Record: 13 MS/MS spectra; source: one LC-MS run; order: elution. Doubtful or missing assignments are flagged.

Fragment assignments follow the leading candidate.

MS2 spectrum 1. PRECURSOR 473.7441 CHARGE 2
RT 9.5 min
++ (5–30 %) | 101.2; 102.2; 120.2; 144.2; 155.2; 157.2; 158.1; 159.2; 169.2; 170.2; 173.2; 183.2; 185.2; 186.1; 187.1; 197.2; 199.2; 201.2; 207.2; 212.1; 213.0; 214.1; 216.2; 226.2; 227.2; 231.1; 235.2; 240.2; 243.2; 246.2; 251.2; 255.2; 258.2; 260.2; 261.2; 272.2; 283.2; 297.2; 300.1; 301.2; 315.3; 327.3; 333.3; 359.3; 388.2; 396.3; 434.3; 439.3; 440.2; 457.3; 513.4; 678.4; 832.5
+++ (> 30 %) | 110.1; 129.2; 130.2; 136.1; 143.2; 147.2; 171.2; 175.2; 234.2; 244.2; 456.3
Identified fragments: nothing assigned
What it could be: unknown
Precursor neutral mass: 945.474 Da

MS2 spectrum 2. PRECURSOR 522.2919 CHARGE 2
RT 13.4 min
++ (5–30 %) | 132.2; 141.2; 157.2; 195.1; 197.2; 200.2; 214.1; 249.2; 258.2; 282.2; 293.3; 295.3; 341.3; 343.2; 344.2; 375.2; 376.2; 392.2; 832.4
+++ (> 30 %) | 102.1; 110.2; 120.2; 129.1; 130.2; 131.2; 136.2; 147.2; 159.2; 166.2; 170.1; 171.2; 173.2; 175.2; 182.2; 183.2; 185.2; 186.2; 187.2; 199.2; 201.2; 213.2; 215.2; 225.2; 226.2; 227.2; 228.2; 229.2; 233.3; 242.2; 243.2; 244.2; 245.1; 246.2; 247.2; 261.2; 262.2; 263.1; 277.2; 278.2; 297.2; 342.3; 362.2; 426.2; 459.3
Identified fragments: nothing assigned
What it could be: unknown
Precursor neutral mass: 1042.569 Da

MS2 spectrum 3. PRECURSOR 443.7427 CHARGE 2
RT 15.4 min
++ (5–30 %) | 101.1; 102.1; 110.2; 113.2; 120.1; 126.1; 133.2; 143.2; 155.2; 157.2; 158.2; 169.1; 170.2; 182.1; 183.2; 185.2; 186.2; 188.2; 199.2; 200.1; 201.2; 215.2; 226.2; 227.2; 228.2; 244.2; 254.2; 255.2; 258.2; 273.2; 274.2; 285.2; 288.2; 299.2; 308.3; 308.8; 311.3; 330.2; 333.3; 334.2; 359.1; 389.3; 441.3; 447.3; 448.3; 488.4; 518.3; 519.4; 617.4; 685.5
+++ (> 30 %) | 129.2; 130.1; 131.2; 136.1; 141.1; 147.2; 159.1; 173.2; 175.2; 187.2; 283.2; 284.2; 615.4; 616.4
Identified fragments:
y1	147.2
y2	333.3
y3	447.3
y4	518.3
y5	615.4
y1-H2O	129.2
b2-H2O	141.1
b3-H2O	254.2
a3	244.2
What it could be:
1. GTLPANWK (95%)
Molecular formula: C41H63N11O11 | Calculated monoisotopic mass: 885.4709 Da | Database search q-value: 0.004 | Precursor neutral mass: 885.471 Da

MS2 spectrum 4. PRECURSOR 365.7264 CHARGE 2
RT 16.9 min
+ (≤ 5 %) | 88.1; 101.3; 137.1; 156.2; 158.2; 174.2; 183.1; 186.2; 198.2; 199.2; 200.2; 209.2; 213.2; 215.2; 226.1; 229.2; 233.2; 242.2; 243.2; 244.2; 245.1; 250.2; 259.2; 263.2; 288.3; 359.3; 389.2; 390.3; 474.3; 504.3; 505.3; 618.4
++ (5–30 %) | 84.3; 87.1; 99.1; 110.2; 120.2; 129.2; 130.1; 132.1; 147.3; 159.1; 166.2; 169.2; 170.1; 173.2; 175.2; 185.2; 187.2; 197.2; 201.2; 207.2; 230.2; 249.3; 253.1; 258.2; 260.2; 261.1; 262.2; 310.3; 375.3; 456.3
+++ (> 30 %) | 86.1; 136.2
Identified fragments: nothing assigned
What it could be: unknown
Precursor neutral mass: 729.438 Da

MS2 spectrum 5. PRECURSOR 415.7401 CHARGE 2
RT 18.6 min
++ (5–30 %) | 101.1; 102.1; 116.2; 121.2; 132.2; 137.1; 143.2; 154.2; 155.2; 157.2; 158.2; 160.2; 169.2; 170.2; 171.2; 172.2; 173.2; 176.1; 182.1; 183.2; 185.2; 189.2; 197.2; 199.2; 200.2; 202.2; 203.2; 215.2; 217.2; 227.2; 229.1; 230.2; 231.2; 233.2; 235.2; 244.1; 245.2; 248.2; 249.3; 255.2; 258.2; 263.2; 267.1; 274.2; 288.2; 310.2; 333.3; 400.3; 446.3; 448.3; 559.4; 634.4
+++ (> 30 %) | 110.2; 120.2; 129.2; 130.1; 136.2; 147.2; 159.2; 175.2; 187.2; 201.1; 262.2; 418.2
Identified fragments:
y1	175.2
y2	262.2
y4	418.2
b2	187.2
y1-H2O	157.2
b2-H2O	169.2
a2	159.2
What it could be:
1. EGLLGVSR (60%)
Precursor neutral mass: 829.466 Da

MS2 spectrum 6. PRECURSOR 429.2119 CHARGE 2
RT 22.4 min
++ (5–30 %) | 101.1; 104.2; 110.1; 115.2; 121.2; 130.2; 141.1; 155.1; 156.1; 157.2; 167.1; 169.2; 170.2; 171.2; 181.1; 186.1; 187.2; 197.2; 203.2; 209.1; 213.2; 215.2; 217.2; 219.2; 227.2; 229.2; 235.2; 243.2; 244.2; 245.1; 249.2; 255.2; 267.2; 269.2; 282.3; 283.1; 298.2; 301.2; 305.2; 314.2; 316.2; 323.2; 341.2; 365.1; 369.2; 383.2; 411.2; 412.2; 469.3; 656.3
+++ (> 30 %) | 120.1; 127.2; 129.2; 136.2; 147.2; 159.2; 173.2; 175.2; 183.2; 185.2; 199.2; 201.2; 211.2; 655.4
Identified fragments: nothing assigned
What it could be: no confident match
Precursor neutral mass: 856.409 Da

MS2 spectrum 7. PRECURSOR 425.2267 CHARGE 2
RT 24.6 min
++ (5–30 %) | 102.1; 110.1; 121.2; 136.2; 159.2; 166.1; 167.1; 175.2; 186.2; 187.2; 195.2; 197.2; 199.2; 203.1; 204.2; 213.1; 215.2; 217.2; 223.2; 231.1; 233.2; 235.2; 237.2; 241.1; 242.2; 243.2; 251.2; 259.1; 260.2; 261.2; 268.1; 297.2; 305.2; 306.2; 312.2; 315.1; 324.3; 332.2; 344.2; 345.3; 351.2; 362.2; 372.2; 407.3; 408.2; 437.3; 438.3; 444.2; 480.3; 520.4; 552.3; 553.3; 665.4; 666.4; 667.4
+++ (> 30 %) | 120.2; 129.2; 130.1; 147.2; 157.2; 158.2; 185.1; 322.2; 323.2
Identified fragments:
y1	175.2
y2	322.2
y3	437.3
y4	552.3
y5	665.4
b2	185.1
y2-NH3	305.2
a2	157.2
immonium F	120.2
What it could be:
1. AILDDFR (80%)
Precursor neutral mass: 848.439 Da

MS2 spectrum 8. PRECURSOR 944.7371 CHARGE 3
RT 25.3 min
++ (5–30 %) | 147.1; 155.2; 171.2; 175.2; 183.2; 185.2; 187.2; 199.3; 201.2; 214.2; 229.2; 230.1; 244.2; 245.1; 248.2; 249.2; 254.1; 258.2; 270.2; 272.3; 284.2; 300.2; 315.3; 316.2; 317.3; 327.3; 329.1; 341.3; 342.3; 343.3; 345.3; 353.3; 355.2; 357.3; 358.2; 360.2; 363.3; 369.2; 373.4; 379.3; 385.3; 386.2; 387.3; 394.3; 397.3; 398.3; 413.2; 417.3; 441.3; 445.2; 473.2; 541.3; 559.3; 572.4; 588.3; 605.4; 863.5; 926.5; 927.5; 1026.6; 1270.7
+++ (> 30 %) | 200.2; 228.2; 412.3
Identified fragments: nothing assigned
What it could be: no peptide assigned
Precursor neutral mass: 2831.189 Da

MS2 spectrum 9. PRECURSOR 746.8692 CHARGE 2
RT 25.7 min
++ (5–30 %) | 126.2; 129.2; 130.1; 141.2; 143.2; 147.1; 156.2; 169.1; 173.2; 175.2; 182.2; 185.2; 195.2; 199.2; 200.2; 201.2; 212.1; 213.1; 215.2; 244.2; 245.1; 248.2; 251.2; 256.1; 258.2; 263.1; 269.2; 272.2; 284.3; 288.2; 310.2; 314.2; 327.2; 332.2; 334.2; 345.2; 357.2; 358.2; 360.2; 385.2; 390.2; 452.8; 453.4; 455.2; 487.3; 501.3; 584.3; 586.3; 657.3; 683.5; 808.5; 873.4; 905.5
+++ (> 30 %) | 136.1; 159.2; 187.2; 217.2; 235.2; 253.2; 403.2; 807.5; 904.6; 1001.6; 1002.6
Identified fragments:
y1	147.1
y2	248.2
y7	807.5
y8	904.6
y8++	452.8
y9	1001.6
b2	187.2
b3	334.2
y1-H2O	129.2
b2-H2O	169.1
b4-H2O	403.2
a2	159.2
immonium Y	136.1
y7 iso1	808.5
y8 iso1	905.5
y9 iso1	1002.6
What it could be:
1. ADFSAPPPYEVATK (95%)
Molecular formula: C69H101N15O22 | Calculated monoisotopic mass: 1491.7246 Da | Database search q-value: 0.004 | Precursor neutral mass: 1491.724 Da

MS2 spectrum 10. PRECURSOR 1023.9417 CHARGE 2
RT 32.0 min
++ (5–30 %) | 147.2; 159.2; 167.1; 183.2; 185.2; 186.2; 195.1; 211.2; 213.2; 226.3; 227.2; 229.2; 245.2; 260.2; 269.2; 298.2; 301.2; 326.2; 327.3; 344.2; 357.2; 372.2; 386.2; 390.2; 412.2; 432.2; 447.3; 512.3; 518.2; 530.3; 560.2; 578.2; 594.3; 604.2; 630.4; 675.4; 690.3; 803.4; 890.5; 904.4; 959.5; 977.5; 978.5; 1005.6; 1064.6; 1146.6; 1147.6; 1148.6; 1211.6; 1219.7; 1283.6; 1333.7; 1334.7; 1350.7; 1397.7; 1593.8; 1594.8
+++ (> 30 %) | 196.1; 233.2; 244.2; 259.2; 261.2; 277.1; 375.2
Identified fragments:
y1	147.2
y2	244.2
y3	375.2
y4	512.3
y5	675.4
y6	803.4
y7	890.5
y8	977.5
y9	1064.6
y10	1211.6
y11	1397.7
b2	277.1
b3	390.2
y2-H2O	226.3
y3-H2O	357.2
b2-H2O	259.2
b3-H2O	372.2
y15++ or y8-H2O	959.5
immonium W	159.2
What it could be:
1. EM[Oxidation]LPYWM[Oxidation]SSSQYHMPK (99%)
Molecular formula: C91H131N21O27S3 | Calculated monoisotopic mass: 2045.8685 Da | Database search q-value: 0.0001 | Precursor neutral mass: 2045.869 Da

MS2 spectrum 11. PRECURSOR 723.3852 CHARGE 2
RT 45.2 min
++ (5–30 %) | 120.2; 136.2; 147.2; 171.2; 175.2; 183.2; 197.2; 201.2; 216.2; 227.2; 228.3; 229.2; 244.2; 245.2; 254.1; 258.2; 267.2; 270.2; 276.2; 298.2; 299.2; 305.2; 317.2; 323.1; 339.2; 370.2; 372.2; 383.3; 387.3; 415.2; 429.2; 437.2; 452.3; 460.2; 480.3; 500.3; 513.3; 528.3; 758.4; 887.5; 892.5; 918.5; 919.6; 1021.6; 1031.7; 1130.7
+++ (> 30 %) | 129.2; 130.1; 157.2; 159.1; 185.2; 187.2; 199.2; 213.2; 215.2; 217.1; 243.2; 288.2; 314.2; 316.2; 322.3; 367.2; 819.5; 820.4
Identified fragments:
y1	175.2
y2	322.3
y3	437.2
y7	819.5
y8	918.5
y9	1031.7
y10	1130.7
b2	217.1
b3	316.2
b4	415.2
b5	528.3
y1-H2O	157.2
y2-NH3	305.2
b3-H2O	298.2
a3	288.2
a4	387.3
a5	500.3
immonium F	120.2
y7 iso1	820.4
y8 iso1	919.6
What it could be:
1. TDVVLVPLGDDFR (99%)
Molecular formula: C65H104N16O21 | Calculated monoisotopic mass: 1444.7562 Da | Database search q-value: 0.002 | Precursor neutral mass: 1444.756 Da

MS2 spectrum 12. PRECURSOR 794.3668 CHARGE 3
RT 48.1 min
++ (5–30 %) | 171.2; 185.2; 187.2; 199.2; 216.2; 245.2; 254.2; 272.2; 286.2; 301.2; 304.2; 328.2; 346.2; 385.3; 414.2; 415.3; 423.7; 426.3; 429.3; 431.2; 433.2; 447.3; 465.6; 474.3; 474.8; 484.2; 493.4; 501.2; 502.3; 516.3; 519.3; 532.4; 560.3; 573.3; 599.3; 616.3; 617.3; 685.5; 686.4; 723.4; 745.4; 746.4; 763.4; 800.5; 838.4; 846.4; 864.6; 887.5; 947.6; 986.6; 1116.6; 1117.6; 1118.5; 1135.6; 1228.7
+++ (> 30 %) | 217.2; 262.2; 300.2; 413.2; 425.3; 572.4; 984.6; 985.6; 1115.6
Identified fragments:
y2	262.2
y3	425.3
y4	572.4
y5	685.5
y6	800.5
y7	887.5
y8	984.6
y9	1115.6
y10	1228.7
b2	216.2
b5	519.3
b6	616.3
b7	763.4
b8	864.6
y2-NH3	245.2
b2-NH3	199.2
b3-NH3	286.2
b4-NH3	415.3
b5-H2O	501.2
b6-NH3	599.3
b7-H2O	745.4
b8-H2O	846.4
b9-H2O	947.6
y4 iso1	573.3
y5 iso1	686.4
y8 iso1	985.6
y9 iso1	1116.6
What it could be:
1. QSSESPFTTSTIMPSDIFYDK (99%)
Molecular formula: C105H157N23O38S | Calculated monoisotopic mass: 2380.0781 Da | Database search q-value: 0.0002 | Precursor neutral mass: 2380.079 Da

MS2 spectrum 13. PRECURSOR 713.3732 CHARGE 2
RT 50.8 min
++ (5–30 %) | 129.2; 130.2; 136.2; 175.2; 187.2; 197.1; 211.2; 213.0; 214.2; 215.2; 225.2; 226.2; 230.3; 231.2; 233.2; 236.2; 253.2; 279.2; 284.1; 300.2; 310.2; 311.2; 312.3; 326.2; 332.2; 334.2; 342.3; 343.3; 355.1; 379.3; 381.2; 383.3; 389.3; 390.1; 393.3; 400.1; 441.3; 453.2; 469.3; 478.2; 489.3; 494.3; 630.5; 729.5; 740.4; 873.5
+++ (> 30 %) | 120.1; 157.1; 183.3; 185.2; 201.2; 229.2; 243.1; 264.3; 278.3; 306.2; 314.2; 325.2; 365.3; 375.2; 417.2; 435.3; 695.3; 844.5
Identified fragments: nothing assigned
What it could be: unidentified
Precursor neutral mass: 1424.732 Da

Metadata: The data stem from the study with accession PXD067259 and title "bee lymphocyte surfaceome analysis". The sample derives from Apis mellifera. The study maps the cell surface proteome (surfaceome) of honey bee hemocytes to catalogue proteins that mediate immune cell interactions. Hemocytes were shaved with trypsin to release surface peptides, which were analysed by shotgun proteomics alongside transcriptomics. Hemolymph hemocytes pelleted, washed with EDTA-DPBS or EDTA-ABC, cell-surface shaving with trypsin 1 h at 37°C, supernatant further digested 16 h, Omix tip cleanup; nano LC (uPAC column) on Orbitrap Exploris 240, 60 min DDA shotgun. The sample: material: hemocytes; extract: cell-surface tryptic shaving peptides. Proteins were cut into peptides with trypsin. Peptides were fragmented with HCD and the spectra were recorded on Orbitrap Exploris 240. The fragment scans are low resolution (about ±0.5 m/z).